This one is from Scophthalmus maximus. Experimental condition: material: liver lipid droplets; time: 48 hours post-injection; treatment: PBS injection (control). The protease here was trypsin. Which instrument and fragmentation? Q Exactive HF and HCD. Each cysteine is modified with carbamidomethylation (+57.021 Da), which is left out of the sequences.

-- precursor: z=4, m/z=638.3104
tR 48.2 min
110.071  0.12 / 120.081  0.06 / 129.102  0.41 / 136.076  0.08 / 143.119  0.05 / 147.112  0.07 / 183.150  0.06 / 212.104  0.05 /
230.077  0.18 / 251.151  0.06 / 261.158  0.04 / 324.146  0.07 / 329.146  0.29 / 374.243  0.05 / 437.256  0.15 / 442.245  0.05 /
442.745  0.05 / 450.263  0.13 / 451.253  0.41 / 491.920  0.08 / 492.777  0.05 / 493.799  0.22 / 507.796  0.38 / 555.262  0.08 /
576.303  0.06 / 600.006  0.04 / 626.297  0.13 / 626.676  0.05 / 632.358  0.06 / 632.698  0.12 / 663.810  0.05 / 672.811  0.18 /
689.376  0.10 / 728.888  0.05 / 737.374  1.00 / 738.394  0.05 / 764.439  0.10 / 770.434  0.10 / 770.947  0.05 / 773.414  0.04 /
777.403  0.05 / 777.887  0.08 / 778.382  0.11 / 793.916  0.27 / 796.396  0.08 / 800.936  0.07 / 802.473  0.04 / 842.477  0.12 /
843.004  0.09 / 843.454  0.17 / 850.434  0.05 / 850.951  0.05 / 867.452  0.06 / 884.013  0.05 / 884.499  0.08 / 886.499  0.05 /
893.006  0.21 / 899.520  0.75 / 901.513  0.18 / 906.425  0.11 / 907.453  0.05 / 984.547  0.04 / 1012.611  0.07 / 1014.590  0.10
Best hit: HWHADLRPDDTPLEAGLAFTCK (0.90)
Formula: C113H168N32O34S; Mass error: +0.1 ppm; Matched intensity: 19%; Residues the ladder does not order: H1-W2, H3-T11, P12-L13, F19-C21
Marked peaks:
110.071  0.12 <imm H> / 120.081  0.06 <imm F> / 129.102  0.41 <y1-H2O> / 136.076  0.08 <none> / 143.119  0.05 <none> / 147.112  0.07 <y1> / 183.150  0.06 <none> / 212.104  0.05 <none> /
230.077  0.18 <none> / 251.151  0.06 <none> / 261.158  0.04 <none> / 324.146  0.07 <b2> / 329.146  0.29 <none> / 374.243  0.05 <none> / 437.256  0.15 <none> / 442.245  0.05 <none> /
442.745  0.05 <none> / 450.263  0.13 <none> / 451.253  0.41 <none> / 491.920  0.08 <none> / 492.777  0.05 <none> / 493.799  0.22 <none> / 507.796  0.38 <none> / 555.262  0.08 <y4> /
576.303  0.06 <none> / 600.006  0.04 <none> / 626.297  0.13 <y5> / 626.676  0.05 <none> / 632.358  0.06 <none> / 632.698  0.12 <none> / 663.810  0.05 <b11-H2O++> / 672.811  0.18 <b11++> /
689.376  0.10 <none> / 728.888  0.05 <none> / 737.374  1.00 <none> / 738.394  0.05 <none> / 764.439  0.10 <none> / 770.434  0.10 <none> / 770.947  0.05 <none> / 773.414  0.04 <none> /
777.403  0.05 <none> / 777.887  0.08 <b13++> / 778.382  0.11 <y7-H2O> / 793.916  0.27 <none> / 796.396  0.08 <y7> / 800.936  0.07 <none> / 802.473  0.04 <none> / 842.477  0.12 <none> /
843.004  0.09 <none> / 843.454  0.17 <none> / 850.434  0.05 <none> / 850.951  0.05 <none> / 867.452  0.06 <y8> / 884.013  0.05 <none> / 884.499  0.08 <none> / 886.499  0.05 <none> /
893.006  0.21 <none> / 899.520  0.75 <none> / 901.513  0.18 <none> / 906.425  0.11 <b16++> / 907.453  0.05 <none> / 984.547  0.04 <none> / 1012.611  0.07 <none> / 1014.590  0.10 <none>
Probable second peptide in the scan: KTGGLGHIHIPLLSDLNK/3 at m/z 638.37, with 261.158 y2 | 374.243 y3 | 576.303 y5 | 764.439 b8 | 802.473 y7 | 899.520 y8 | 1012.611 y9 | 1014.590 b10